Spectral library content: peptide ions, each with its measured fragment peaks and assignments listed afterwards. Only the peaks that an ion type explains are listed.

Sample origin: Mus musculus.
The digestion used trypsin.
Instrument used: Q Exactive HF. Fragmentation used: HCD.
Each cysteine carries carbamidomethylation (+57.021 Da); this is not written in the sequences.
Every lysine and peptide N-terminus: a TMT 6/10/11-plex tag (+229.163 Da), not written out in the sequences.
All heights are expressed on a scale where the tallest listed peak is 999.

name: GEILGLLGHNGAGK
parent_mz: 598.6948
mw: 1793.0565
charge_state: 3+
moz: [982.6121,925.5901,812.5091,784.5096,699.4234,675.3999,658.3731,642.4019,561.3567,529.3188,504.3333,501.3217,433.2969,416.2340,376.2753,309.1297,308.1740,287.1907,230.1702,195.0876,167.0930]
int: [234,78,428,234,999,370,66,245,411,471,70,73,285,453,298,60,54,59,883,255,104]
annotation: ["b8","b7","b6","a6","b5","y5","y5-NH3","b4","y4","b3","y3","a3","y2","b2","y1","internal GHN","internal LGH","b1","whole tag","internal GH","internal GH-CO"]
Estimated probability: 0.99

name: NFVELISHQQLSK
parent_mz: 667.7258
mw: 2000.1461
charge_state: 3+
moz: [1032.5913,1014.5787,945.5603,832.5108,832.4747,815.4839,719.3931,704.4498,691.3978,687.4230,686.4437,590.3504,576.3918,491.2812,463.3073,463.2896,407.7534,376.2755,344.2132,266.1250,257.1244,230.1706,225.0984,207.0876,197.1034,120.0810]
int: [236,170,229,72,598,61,999,290,105,177,51,335,454,320,603,89,51,351,54,82,68,747,261,53,74,74]
annotation: ["b7","b7-H2O","b6","y5","b5","y5-NH3","b4","y4","a4","y4-NH3","y4-H2O","b3","y3","b2","y2","a2","y5-H2O++","y1","b1","internal HQ","internal QQ","whole tag","internal SH","internal SH-H2O","internal SH-CO","imm(F)"]
Estimated probability: 0.99

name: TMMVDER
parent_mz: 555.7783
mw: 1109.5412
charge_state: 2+
moz: [807.3947,780.3376,692.3675,664.3724,649.2971,593.2986,565.3043,462.2583,444.2479,434.2632,419.1888,402.1622,346.1432,331.2176,304.1615,303.2226,287.1349,286.1509,263.0883,245.0770,235.0938,231.1164,230.1704,217.0821,215.1029,203.1214,175.1192,158.0925,157.1085]
int: [165,21,60,24,13,247,73,244,28,58,20,33,20,183,999,87,133,79,47,38,23,13,346,27,16,22,585,149,25]
annotation: ["b5","y6","b4","a4","y5","b3","a3","b2","b2-H2O","a2","y3","y3-NH3","internal MVD","b1","y2","a1","y2-NH3","y2-H2O","internal MM","internal DE","internal MM-CO","internal MV","whole tag","internal DE-CO","internal VD","internal MV-CO","y1","y1-NH3","y1-H2O"]
Estimated probability: 0.99

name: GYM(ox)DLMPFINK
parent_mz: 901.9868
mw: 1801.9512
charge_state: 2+
moz: [978.5623,956.4424,893.4464,892.4447,847.5244,825.4026,761.4037,750.4704,712.3187,648.3195,603.4026,533.2932,490.3188,473.2921,472.2546,450.2551,422.2599,376.2755,376.1694,358.2118,287.1915,259.1968,230.1704,136.0758,120.0811]
int: [35,13,132,126,224,10,196,18,87,472,98,37,212,14,14,96,381,206,18,17,142,43,999,58,89]
annotation: ["y6","b6","b6-CH4SO isotope","b6-CH4SO","y5","b5","b5-CH4SO","y4","b4","b4-CH4SO","y3","b3-CH4SO","y2","y2-NH3","internal PFIN","b2","a2","y1","internal MPF","internal PFI","b1","a1","whole tag","imm(Y)","imm(F)"]
Estimated probability: 0.99